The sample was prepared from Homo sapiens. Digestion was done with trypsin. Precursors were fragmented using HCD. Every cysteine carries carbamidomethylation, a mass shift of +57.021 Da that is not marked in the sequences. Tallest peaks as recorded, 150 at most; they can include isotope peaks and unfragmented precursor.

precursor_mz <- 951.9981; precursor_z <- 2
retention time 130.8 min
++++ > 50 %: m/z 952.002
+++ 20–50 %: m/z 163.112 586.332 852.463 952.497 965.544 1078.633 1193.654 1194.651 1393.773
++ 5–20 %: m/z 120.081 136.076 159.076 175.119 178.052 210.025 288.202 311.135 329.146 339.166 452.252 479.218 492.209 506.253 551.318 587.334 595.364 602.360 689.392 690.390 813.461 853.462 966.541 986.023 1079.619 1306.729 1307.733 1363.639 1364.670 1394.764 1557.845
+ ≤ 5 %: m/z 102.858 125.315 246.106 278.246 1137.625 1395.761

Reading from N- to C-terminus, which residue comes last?
That is arginine (R).

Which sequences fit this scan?
SASTYSLDILYSGSGILR
Confidence in the match: near certain

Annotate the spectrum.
[(136.076, "imm(Y)"), (159.076, "b2"), (175.119, "y1"), (246.106, "b3"), (288.202, "y2"), (329.146, "b4-H2O"), (492.209, "b5-H2O"), (602.360, "y6"), (689.392, "y7"), (690.390, "y7 13C"), (852.463, "y8"), (853.462, "y8 13C"), (965.544, "y9"), (966.541, "y9 13C"), (1078.633, "y10"), (1193.654, "y11"), (1194.651, "y11 13C"), (1306.729, "y12"), (1307.733, "y12 13C"), (1393.773, "y13"), (1394.764, "y13 13C"), (1395.761, "y13 13C2")]

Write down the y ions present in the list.
y1, y2, y6, y7, y8, y9, y10, y11, y12 and y13.